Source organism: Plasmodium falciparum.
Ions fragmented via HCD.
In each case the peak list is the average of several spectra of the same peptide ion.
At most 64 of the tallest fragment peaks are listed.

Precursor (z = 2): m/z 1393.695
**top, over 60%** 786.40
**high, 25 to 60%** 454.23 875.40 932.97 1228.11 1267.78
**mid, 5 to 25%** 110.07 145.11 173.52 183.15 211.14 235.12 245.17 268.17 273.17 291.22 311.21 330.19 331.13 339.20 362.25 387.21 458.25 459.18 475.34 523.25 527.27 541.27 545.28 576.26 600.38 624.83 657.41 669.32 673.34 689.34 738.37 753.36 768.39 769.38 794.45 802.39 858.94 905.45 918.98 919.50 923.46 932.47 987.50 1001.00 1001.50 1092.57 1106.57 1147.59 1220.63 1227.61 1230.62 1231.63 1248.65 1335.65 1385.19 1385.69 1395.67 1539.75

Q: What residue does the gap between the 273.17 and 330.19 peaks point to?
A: With a residue mass of 57.02, glycine (G) matches the gap of 57.02.

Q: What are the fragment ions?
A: 110.07 = Imm-H | 145.11 = tag ion | 183.15 = internal PL-28 | 211.14 = internal PL | 235.12 = internal HP | 245.17 = a1 | 268.17 = internal PLG | 273.17 = b1 | 330.19 = b2 | 331.13 = internal QSD | 339.20 = internal PLGA | 387.21 = b3 | 454.23 = internal PLGAD | 458.25 = b4 | 527.27 = b5-18 | 541.27 = internal PLGADS | 545.28 = b5 | 576.26 = y6 | 673.34 = b6 | 689.34 = y7 | 753.36 = internal PEELFH | 768.39 = y8-18 | 769.38 = y8-17 | 786.40 = y8 | 802.39 = b13^2+ | 858.94 = b14^2+ | 875.40 = b8 | 905.45 = y9-18 | 923.46 = y9 | 932.47 = b15^2+ | 932.97 = b15^2+ M+1 | 1001.00 = b16^2+ | 1001.50 = b16^2+ M+1 | 1147.59 = b9 | 1220.63 = a10 | 1227.61 = b21^2+ | 1230.62 = b10-18 | 1231.63 = b10-18 M+1 | 1248.65 = b10 | 1385.19 = p-17^2+ | 1385.69 = p-17^2+ M+1

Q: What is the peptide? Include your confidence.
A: (+144.10)-QGGASQSDK(+144.10)TPEELFHPLGADSQV
Probability correct: 0.99

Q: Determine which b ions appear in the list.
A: b1, b2, b3, b4, b5, b6, b8, b9, b10, b13, b14, b15, b16 and b21.

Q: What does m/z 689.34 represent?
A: The signal at m/z 689.34 corresponds to y7, namely the last 7 residues (LGADSQV), charge 1+.

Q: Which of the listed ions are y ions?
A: y6, y7, y8 and y9.